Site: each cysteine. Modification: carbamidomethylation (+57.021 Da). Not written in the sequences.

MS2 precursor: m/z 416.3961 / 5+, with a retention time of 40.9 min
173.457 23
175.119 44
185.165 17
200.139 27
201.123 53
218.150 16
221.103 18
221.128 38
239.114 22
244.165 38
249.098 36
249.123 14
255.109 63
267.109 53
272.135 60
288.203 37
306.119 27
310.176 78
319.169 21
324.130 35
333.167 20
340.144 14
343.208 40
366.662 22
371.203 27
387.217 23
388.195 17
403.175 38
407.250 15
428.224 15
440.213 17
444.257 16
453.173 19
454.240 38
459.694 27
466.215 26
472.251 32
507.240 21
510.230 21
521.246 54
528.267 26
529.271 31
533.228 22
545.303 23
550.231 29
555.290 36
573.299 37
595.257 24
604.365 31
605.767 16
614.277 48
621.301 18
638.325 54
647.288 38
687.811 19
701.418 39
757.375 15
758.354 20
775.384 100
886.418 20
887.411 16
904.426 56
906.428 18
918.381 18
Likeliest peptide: MDRVTTFGEHEHGRDYK
Confidence: near certain, 99%
Formula: C88H132N28O29S
Calculated mass: 2076.9436 Da
Precursor error: +0.3 ppm
Backbone bonds with an ion: 8 of 16
Source protein: Outer membrane protein transport protein, Ompp1/FadL/TodX family (HMPREF0397_0080, D5RA45)
Organism: Fusobacterium nucleatum
Observed mass: 2076.944 Da
Fragment assignments:
- 775.384: y6
- 310.176: y2
- 904.426: y7
- 638.325: y5
- 521.246: y8(2+)
- 614.277: y10(2+)
- 403.175: b3
- 324.130: int. GEH
- 472.251: int. DRVT
- 371.203: int. DRV
- 306.119: int. GEH-H2O
- 466.215: int. HGRD
- 510.230: b9-H2O(2+)
- 758.354: y6-NH3
- 886.418: y7-H2O
- 453.173: int. GEHE
- 687.811: y11(2+)
- 621.301: y5-NH3
- 388.195: y6(2+)
- 605.767: y10-NH3(2+)
- 757.375: y6-H2O

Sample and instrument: Sample species: Fusobacterium nucleatum subsp. nucleatum ATCC 23726. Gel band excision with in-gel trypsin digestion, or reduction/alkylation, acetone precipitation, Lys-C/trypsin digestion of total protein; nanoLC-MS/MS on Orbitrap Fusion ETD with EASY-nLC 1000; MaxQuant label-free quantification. The sample: strain: ATCC 23726; material: cells; genome: NZ_CP028109.1. Enzyme: trypsin. Instrument used: Orbitrap Fusion. Fragmentation used: HCD.